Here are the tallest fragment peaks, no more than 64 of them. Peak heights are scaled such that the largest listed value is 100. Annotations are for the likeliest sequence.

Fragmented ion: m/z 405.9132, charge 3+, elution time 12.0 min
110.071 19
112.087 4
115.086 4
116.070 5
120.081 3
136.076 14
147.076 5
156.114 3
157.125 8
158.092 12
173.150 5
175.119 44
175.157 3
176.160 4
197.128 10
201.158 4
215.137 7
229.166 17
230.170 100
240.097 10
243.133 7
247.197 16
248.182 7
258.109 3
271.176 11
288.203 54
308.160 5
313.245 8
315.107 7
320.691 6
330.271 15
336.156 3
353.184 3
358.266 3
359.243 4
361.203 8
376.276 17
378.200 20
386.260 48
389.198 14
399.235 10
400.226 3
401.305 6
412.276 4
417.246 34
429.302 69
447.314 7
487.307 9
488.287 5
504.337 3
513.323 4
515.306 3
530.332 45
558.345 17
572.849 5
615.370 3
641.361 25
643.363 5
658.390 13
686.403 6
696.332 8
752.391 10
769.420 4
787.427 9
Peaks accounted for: immonium R-NH3 (112.087), y1-NH3 (158.092), y1 (175.119), internal-LE-CO (215.137), tag ion (230.170), internal-EQ-H2O (240.097), internal-LE (243.133), internal-EQ (258.109), y2-NH3 (271.176), y2 (288.203), y5-H2O^2 (320.691), y3-H2O (399.235), a2 (401.305), b2-NH3 (412.276), y3 (417.246), b2 (429.302), internal-K(+229.16)E (487.307), y4 (530.332), b3 (558.345), y7^2 (572.849), internal-K(+229.16)EQ (615.370), y5-NH3 (641.361), y5 (658.390), b4 (686.403), y6-H2O (769.420), y6 (787.427)
Candidate peptides:
1. AK(+229.16)EQLEIR (confident)
Elemental formula: C50[13C]4H95N14[15N]O16
Error: -0.7 ppm
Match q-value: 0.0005
Protein: Amyloid beta precursor like protein 2 (APLP2, Q06481)
Measured neutral mass: 1214.718 Da

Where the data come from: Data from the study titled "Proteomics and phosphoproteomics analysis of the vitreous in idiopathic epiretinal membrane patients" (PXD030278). The sample is from Homo sapiens. The study characterizes the vitreous proteome and phosphoproteome of patients with idiopathic epiretinal membrane, compared with patients with idiopathic macular hole as controls, to find fibrosis-related biomarkers and therapeutic targets. Samples were TMT-labelled and pooled, with parallel reaction monitoring used for verification. Sample details: material: vitreous humor. Proteins were cut into peptides with trypsin. The peptide ions were fragmented by HCD; the mass spectrometer was Orbitrap Exploris 480.